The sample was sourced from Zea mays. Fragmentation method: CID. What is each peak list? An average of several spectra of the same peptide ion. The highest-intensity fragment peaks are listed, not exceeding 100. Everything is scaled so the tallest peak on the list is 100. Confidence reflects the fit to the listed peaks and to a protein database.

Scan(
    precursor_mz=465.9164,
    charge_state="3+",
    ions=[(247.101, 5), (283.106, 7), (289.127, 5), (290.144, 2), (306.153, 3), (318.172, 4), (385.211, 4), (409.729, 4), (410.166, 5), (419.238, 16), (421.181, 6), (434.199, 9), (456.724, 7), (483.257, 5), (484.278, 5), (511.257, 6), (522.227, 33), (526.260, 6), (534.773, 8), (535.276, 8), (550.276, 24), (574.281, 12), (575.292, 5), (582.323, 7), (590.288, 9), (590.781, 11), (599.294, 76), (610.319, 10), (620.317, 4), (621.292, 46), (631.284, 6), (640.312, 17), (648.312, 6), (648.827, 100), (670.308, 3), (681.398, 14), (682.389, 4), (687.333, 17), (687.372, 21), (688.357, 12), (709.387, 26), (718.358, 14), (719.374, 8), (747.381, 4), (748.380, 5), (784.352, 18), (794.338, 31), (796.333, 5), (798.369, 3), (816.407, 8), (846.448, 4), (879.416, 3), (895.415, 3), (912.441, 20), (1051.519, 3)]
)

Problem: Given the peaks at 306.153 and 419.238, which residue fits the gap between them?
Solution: The residue matching the gap of 113.085 is leucine or isoleucine (L/I), residue mass 113.084.

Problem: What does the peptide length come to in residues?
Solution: Number of residues: 11.

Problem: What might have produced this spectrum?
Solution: VVERPQHMLMR (confident)

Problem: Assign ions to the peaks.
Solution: 289.127 = y2-17 | 306.153 = y2 | 385.211 = int VER | 419.238 = y3 | 456.724 = y7^2 | 484.278 = b4 | 511.257 = int ERPQ | 526.260 = y8-17^2 | 534.773 = y8^2 | 535.276 = y8^2 M+1 | 550.276 = y4 | 590.288 = y9-18^2 | 590.781 = y9-17^2 | 599.294 = y9^2 | 640.312 = y10-17^2 | 648.827 = y10^2 | 670.308 = y5-17 | 681.398 = a6 | 682.389 = a6 M+1 | 687.333 = y5 | 709.387 = b6 | 798.369 = y6-17 | 846.448 = b7 | 895.415 = y7-17 | 912.441 = y7 | 1051.519 = y8-17

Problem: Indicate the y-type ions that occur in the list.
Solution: y2, y3, y4, y5, y7, y8, y9 and y10.

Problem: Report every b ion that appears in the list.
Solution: b4, b6 and b7.